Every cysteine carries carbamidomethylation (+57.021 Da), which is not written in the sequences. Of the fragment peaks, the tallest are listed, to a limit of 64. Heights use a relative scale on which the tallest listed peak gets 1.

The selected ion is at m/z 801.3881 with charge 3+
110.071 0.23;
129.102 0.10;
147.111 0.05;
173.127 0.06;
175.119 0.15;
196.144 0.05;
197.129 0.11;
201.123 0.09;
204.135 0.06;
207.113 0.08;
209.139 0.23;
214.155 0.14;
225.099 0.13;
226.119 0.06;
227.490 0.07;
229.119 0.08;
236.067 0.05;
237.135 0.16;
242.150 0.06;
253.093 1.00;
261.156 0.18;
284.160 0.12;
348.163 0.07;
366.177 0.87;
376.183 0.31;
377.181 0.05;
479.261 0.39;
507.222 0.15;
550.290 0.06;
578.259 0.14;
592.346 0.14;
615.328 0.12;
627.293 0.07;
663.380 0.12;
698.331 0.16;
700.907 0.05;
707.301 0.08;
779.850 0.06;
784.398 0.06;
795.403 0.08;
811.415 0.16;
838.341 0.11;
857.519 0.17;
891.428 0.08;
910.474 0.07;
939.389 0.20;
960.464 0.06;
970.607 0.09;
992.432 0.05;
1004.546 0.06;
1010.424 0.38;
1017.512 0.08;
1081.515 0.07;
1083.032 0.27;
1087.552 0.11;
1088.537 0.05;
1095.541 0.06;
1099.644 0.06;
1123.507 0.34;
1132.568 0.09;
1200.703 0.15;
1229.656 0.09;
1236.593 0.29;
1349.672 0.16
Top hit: QIEITIFKDDECVLANNSHR [fairly high, 90%]
Modifications: only the fixed ones
Formula: C102H164N30O35S
Theoretical neutral mass: 2401.1696 Da
Precursor mass error: -11.3 ppm
Share of listed intensity explained: 11%
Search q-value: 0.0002
From protein: Dystonin (DST, A0AAA9SCC2)
Location: 996-1015
Observed mass: 2401.142 Da
Residues the ladder does not order: Q1-I2, E3-C12, N16-H19
Peak labels:
110.071,H immonium
175.119,y1
214.155,a2
242.150,b2
627.293,y5
698.331,y6
811.415,y7
910.474,y8

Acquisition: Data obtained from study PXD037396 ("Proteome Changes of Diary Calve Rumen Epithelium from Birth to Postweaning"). Source organism: Bos taurus. The sample: strain: Holstein; material: rumen epithelium. Peptides were produced with trypsin as the protease. Run on Q Exactive HF, fragmented with HCD.